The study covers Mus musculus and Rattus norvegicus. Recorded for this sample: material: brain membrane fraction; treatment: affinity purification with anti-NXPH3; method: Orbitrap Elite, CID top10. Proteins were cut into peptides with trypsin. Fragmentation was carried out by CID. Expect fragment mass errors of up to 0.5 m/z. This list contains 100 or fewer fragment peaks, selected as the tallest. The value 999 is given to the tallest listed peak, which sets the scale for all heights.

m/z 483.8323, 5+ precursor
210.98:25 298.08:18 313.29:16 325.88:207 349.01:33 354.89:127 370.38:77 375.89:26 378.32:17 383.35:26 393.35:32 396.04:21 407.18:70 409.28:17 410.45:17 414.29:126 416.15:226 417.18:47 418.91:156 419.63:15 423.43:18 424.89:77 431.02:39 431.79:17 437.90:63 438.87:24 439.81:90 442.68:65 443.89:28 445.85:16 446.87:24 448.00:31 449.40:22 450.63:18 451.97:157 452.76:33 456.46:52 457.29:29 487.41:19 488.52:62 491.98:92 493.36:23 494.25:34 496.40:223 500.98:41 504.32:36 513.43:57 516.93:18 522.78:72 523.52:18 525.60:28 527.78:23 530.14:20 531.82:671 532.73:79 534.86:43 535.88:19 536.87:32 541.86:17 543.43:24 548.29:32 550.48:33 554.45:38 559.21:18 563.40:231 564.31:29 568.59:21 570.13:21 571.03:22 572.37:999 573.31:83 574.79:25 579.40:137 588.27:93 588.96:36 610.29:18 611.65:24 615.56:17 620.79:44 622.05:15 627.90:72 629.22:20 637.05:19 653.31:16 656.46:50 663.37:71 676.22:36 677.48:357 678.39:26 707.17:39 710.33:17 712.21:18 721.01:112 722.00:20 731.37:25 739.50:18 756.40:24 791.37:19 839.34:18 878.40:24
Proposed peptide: GRSDPYHATTGPLSPSKDC(cam)GSPK
Chance of being right: 0.99
Monoisotopic mass: 2414.1285 Da; Bond coverage: 9 of 22; Observed mass: 2414.125 Da; Order not shown by the fragments: G1-D4, P5-Y6, H7-G11, S16-K17, C19-K23
Annotated peaks: [(548.29, "y5+"), (663.37, "y6+ +D"), (878.40, "y8+ +SK"), (439.81, "y8++"), (531.82, "y10++ +SP"), (588.27, "y11++ +L"), (416.15, "b4+"), (676.22, "b6+ +PY"), (572.37, "b11++"), (414.29, "b12+++ +P"), (677.48, "b13++ +L"), (451.97, "b13+++"), (721.01, "b14++ +S"), (563.40, "b11-H2O++"), (417.18, "b4+ M+1")]